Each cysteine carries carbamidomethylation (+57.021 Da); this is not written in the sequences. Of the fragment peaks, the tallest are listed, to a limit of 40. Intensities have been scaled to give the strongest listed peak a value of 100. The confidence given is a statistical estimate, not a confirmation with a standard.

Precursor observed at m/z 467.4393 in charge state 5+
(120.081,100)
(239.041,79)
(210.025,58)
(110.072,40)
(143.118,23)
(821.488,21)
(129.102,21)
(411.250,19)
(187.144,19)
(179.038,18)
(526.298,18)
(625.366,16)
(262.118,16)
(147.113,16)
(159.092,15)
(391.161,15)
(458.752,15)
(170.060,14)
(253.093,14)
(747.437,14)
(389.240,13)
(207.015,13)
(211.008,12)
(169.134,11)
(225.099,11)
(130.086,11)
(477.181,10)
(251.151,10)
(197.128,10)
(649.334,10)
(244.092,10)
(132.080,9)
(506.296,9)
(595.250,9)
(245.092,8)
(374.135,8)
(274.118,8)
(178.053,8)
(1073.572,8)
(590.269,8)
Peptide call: FNEFGLNTLSHHDPVVHLEK, very strong
Modified residues: none
Calculated mass: 2332.1600 Da
Precursor mass error: +0.0 ppm
Cleavages seen: 10 of 19
Residues whose order the peaks leave open: F1-N2, F4-G5, L6-L9, S10-H11, H12-D13, P14-V15, L18-E19
Ion assignments:
* 110.072 = H immonium
* 120.081 = F immonium
* 129.102 = y1-H2O
* 130.086 = y1-NH3
* 147.113 = y1
* 169.134 = internal PV-CO
* 197.128 = internal PV
* 225.099 = internal SH
* 244.092 = internal NE
* 245.092 = b2-NH3
* 251.151 = internal HL
* 253.093 = internal HD
* 262.118 = b2
* 374.135 = b3-NH3
* 389.240 = y3
* 391.161 = b3
* 411.250 = y7²⁺
* 477.181 = internal SHHD
* 526.298 = y4
* 595.250 = b5
* 625.366 = y5
* 649.334 = y11²⁺
* 821.488 = y7
* 1073.572 = y9

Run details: This sample is of Dreissena rostriformis bugensis origin. The sample: material: digestive gland. The digest was prepared with trypsin. Instrument used: Q Exactive HF-X.